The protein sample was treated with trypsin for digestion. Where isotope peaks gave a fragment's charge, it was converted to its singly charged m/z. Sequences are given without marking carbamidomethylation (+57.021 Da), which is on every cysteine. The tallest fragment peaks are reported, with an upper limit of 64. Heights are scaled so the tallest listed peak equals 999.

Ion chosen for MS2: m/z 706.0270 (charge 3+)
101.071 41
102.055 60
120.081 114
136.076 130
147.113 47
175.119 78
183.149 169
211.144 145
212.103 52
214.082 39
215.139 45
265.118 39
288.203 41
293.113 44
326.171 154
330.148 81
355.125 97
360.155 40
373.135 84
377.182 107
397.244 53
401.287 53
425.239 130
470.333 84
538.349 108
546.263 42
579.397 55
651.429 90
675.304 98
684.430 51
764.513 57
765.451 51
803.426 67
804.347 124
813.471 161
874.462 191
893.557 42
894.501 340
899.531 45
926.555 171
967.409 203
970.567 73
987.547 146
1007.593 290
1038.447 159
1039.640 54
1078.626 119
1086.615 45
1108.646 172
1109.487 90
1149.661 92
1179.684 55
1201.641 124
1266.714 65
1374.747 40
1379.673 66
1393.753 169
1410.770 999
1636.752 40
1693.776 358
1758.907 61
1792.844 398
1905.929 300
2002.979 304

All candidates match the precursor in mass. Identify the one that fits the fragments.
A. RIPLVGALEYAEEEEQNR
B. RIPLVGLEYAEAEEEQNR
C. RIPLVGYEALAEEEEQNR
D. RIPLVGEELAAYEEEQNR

Choose D, RIPLVGEELAAYEEEQNR. Count the b and y ions that match: 6 for A, 6 for B, 6 for C and 13 for D.

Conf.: near certain
Identified fragments: 894.50 = b8+, 1007.59 = b9+, 967.41 = y7+, 1038.45 = y8+, 136.08 = imm(Y), 804.35 = y6+, 1078.63 = b10+, 675.30 = y5+, 1149.66 = b11+, 1109.49 = y9+, 175.12 = y1+, 102.06 = imm(E), 579.40 = b5+, 546.26 = y4+, 101.07 = imm(Q), 1636.75 = y14+